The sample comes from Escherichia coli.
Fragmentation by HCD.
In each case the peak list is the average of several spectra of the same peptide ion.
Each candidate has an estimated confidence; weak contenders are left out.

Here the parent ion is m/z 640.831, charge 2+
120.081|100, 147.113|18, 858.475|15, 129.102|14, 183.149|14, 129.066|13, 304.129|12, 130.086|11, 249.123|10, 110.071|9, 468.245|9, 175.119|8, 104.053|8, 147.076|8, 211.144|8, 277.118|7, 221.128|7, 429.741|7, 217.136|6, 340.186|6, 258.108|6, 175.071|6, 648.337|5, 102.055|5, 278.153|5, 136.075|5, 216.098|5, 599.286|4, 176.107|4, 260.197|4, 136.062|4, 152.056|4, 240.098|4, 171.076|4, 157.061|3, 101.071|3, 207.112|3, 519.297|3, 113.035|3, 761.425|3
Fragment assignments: 147.113 = y1 +K, 260.197 = y2 +L, 519.297 = y4 +QM, 648.337 = y5 +E, 761.425 = y6 +I, 858.475 = y7 +P, 429.741 = y7++, 175.071 = b2 +SS, 129.102 = y1-H2O, 130.086 = y1-NH3, 157.061 = b2-H2O, 304.129 = b3-H2O, 147.076 = a2, 183.149 = internal PI-CO, 211.144 = internal PI, 221.128 = internal FT-CO, 240.098 = internal EQ-H2O, 249.123 = internal FT, 258.108 = internal EQ, 340.186 = internal PIE, 468.245 = internal PIEQ, 599.286 = internal PIEQM, 101.071 = Q immonium, 102.055 = E immonium, 104.053 = M immonium, 120.081 = F immonium
First choice: SSFTPIEQMLK (very strong)
Modified residues: none; Elemental formula: C57H93N13O18S; Calculated monoisotopic mass: 1279.6482 Da; Protein: Transcriptional repressor MprA (mprA, P0ACR9); Position in protein: 3-13; Protein's organism: Escherichia coli; Residues whose order the peaks leave open: F3-T4, Q8-M9